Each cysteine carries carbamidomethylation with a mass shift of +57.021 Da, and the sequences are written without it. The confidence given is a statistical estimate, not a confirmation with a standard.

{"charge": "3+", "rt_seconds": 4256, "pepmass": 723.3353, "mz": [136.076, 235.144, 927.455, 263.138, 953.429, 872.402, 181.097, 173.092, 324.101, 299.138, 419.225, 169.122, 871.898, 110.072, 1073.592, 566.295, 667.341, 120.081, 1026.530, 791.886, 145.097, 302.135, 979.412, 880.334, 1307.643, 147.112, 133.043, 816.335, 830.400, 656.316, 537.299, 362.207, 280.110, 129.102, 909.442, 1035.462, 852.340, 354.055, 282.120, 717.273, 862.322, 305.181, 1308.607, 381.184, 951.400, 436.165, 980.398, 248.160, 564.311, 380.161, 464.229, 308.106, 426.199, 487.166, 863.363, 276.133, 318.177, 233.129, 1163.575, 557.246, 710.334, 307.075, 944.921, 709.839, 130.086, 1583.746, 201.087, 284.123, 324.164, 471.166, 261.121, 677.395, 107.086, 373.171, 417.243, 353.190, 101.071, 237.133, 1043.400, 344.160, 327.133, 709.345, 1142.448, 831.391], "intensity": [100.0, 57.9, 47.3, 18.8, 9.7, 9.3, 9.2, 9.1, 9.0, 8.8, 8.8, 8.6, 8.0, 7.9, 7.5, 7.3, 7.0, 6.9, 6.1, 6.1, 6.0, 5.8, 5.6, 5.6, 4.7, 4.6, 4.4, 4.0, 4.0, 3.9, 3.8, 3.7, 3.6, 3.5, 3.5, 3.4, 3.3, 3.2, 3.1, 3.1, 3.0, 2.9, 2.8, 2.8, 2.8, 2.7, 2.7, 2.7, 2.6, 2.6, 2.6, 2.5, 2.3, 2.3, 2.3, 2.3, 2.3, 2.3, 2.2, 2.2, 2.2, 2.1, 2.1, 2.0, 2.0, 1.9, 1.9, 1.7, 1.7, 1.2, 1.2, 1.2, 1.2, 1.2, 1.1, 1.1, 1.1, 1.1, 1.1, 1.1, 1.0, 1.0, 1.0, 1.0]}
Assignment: VYYCFQGSHVPYTFGGGTK
How sure: firm, 99%
Precursor mass error: +0.3 ppm
Intensity explained: 78%
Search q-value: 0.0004
Measured neutral mass: 2166.984 Da
Residues the ladder does not order: V1-Y2, F5-Q6, G7-S8
Labelled peaks: 147.112 [y1], 248.160 [y2], 305.181 [y3], 362.207 [y4], 419.225 [y5], 566.295 [y6], 667.341 [y7], 830.400 [y8], 927.455 [y9], 464.229 [y9(2+)], 1026.530 [y10], 1163.575 [y11], 1307.643 [y13], 791.886 [y15(2+)], 871.898 [y16(2+)], 953.429 [y17(2+)], 263.138 [b2], 426.199 [b3], 129.102 [y1-H2O], 130.086 [y1-NH3], 173.092 [y4-NH3(2+)], 909.442 [y9-H2O], 709.345 [y14-H2O(2+)], 709.839 [y14-NH3(2+)], 944.921 [y17-NH3(2+)], 235.144 [a2], 233.129 [int PY-CO], 237.133 [int HV], 261.121 [int PY], 276.133 [int FQ], 280.110 [int CF-CO], 282.120 [int GSH], 299.138 [int YY-CO], 308.106 [int CF], 324.101 [int YC], 324.164 [int SHV], 327.133 [int YY], 381.184 [int GSHV], 436.165 [int CFQ], 471.166 [int YCF], 487.166 [int YYC], 101.071 [Q immonium], 110.072 [H immonium], 120.081 [F immonium], 133.043 [C(cam) immonium], 136.076 [Y immonium], 872.402 [y16(2+) iso1]

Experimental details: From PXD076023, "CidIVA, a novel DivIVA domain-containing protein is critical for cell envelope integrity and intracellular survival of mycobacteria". The study examines the function of DivIVA-domain proteins of Mycobacterium smegmatis, here the interaction partners of Msm5083 in lipid biogenesis. Anti-FLAG immunoprecipitates from a strain expressing 3XFLAG-tagged Msm5083 and from a control strain carrying the empty 3XFLAG vector, both grown 12 h, were compared in four biological replicates each. Enzyme: trypsin. Run on orbitrap, fragmented with HCD.